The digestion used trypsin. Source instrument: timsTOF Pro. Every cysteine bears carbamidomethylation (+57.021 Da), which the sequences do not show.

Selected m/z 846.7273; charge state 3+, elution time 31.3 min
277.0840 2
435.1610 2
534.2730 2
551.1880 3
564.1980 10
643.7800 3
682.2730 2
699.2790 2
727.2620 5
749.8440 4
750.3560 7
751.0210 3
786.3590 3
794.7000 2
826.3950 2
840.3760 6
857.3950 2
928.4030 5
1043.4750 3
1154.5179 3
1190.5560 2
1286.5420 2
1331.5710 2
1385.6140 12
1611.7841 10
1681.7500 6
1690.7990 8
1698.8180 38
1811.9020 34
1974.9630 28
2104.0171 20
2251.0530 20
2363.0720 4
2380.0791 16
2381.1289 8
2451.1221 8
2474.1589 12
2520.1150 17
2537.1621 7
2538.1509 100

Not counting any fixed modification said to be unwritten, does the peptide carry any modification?
Yes, it carries oxidation on M4.

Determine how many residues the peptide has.
A total of 22 residues.

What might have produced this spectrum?
SAEM(+15.99)EYISLIVNEDAAHDCVQK
Estimated probability: 99%

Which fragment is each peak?
  277.0840 int. EM(+15.99)
  435.1610 b4
  534.2730 y4
  564.1980 b5
  643.7800 y11 2+
  727.2620 b6
  749.8440 y13 2+
  751.0210 y19 3+
  786.3590 y6
  840.3760 y7-NH3
  857.3950 y7
  1190.5560 y20 2+
  1286.5420 y11
  1385.6140 y12
  1611.7841 y14
  1681.7500 b15
  1698.8180 y15
  1811.9020 y16
  1974.9630 y17
  2104.0171 y18
  2251.0530 y19
  2363.0720 y20-NH3
  2380.0791 y20
  2451.1221 y21
  2538.1509 parent